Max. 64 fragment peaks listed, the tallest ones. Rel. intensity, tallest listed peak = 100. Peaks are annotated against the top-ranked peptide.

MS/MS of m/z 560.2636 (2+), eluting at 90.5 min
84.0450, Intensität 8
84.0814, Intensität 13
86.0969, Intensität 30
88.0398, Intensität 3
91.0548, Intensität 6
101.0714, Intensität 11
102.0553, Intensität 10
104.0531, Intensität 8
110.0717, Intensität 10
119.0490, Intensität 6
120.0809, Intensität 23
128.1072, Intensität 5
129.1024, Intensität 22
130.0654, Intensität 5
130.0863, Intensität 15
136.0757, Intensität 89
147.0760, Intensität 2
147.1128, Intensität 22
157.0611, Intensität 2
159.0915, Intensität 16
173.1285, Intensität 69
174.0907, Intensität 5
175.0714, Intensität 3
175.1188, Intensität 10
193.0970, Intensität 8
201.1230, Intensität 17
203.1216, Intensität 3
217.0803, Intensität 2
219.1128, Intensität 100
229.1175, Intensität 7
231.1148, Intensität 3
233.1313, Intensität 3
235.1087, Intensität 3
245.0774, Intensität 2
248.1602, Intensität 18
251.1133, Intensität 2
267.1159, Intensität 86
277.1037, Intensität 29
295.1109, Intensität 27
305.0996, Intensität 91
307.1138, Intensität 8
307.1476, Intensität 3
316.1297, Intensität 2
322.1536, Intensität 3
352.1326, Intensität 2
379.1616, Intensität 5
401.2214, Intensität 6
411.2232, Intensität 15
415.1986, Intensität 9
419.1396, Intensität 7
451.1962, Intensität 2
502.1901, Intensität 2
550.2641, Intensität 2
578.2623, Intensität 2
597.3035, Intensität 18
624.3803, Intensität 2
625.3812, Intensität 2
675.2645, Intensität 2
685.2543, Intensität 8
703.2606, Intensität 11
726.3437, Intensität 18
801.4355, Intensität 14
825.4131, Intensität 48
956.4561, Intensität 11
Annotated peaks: y1 147.1128; y2 248.1602; y3 411.2232; y4 597.3035; y5 726.3437; y6 825.4131; y7 956.4561; b2 295.1109; y1-H2O 129.1024; y1-NH3 130.0863; b2-H2O 277.1037; a2 267.1159; internal-VE-CO 201.1230; internal-MV-CO 203.1216; internal-VE 229.1175; internal-MV 231.1148; internal-EW 316.1297; internal-VEW 415.1986; internal-WYT 451.1962; internal-VEWY 578.2623; E-H2O immonium 84.0450; K-NH3 immonium 84.0814; E immonium 102.0553; M immonium 104.0531; Y immonium 136.0757; W immonium 159.0915
Peptide call: YMVEWYTK
Confidence: very high, 99%
Mods: none
Molecular formula: C54H74N10O14S
Precursor error: +1.8 ppm
Cleavages seen: 7 of 7
From protein: Cytosolic 5'-nucleotidase 3A (NT5C3A, Q9H0P0)
Position in protein: 148-155
Species: Homo sapiens
Neutral mass: 1118.513 Da
Order not fixed by the main ion series: none

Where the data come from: Sample species: Homo sapiens. Sample details: material: peripheral blood mononuclear cell nuclear extract; treatment: none (nuclear proteome); extract: nuclear extract, FASP digest; method: label-free, SAX fractionation; fraction: SAX pH 4. Precursors were fragmented using HCD.